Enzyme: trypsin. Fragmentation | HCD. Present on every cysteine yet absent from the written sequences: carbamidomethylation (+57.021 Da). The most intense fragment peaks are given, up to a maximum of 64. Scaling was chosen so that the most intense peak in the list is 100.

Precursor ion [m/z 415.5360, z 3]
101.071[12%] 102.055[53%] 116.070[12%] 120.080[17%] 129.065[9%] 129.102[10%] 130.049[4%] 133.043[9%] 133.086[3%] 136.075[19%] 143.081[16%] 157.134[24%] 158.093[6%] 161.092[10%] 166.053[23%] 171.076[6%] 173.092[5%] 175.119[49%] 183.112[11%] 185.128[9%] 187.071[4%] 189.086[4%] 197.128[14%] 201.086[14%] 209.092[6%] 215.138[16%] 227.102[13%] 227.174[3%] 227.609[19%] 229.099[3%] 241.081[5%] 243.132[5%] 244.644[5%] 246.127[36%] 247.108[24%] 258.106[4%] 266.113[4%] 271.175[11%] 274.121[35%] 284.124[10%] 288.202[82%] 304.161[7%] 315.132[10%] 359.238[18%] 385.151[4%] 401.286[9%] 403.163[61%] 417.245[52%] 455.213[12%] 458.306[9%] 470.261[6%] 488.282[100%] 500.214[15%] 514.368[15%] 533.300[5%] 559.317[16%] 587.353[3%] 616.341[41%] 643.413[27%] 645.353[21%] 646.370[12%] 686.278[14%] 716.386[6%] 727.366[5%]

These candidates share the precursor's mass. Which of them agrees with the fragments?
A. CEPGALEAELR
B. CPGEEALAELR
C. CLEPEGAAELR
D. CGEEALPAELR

CLEPEGAAELR, candidate C.

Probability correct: 99%
Interpreted peaks: 175.119 = y1, 288.202 = y2, 417.245 = y3, 488.282 = y4, 244.644 = y4++, 559.317 = y5, 616.341 = y6, 274.121 = b2, 403.163 = b3, 500.214 = b4, 686.278 = b6, 158.093 = y1-NH3, 271.175 = y2-NH3, 727.366 = y7-H2O, 385.151 = b3-H2O, 133.043 = a1, 246.127 = a2, 101.071 = internal GA-CO, 129.065 = internal GA, 143.081 = internal AA, 173.092 = internal AE-CO, 187.071 = internal EG, 201.086 = internal AE, 209.092 = internal EP-H2O, 215.138 = internal LE-CO, 227.102 = internal EP, 243.132 = internal LE, 258.106 = internal EGA, 266.113 = internal PEG-H2O, 284.124 = internal PEG, 102.055 = imm E